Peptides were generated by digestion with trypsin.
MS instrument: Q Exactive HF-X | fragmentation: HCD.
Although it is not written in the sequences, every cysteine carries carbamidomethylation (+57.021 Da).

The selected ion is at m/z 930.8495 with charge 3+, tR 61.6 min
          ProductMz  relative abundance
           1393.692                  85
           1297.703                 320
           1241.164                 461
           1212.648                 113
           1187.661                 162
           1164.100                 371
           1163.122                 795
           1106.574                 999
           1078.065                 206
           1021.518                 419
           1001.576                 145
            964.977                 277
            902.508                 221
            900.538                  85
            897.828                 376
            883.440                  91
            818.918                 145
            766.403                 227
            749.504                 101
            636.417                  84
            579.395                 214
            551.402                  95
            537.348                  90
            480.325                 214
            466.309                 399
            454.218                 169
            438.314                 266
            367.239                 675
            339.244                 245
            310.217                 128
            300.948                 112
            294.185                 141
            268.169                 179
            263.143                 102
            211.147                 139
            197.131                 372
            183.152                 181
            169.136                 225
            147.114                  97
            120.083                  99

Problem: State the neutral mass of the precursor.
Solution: First m/z − 1.00728, then × 3: 2789.527 Da.

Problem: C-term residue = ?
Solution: Lysine, written K.

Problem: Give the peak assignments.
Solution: 147.114 [y1], 294.185 [y2], 454.218 [y3], 766.403 [y7], 1393.692 [y13], 818.918 [y15^2+], 883.440 [y16^2+], 964.977 [y17^2+], 1021.518 [y18^2+], 1078.065 [y19^2+], 1106.574 [y20^2+], 1163.122 [y21^2+], 1212.648 [y22^2+], 1241.164 [y23^2+], 1297.703 [y24^2+], 897.828 [y25^3+], 197.131 [b2], 310.217 [b3], 367.239 [b4], 466.309 [b5], 579.395 [b6], 636.417 [b7], 749.504 [b8], 169.136 [a2], 339.244 [a4], 438.314 [a5], 551.402 [a6], 183.152 [int PL-28], 211.147 [int PL], 268.169 [int PLG], 480.325 [int PLGVI], 537.348 [int PLGVIG], 120.083 [imm F]

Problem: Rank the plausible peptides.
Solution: VPLGVIGIIYESRPNVTTDAGALCFK, probability 99%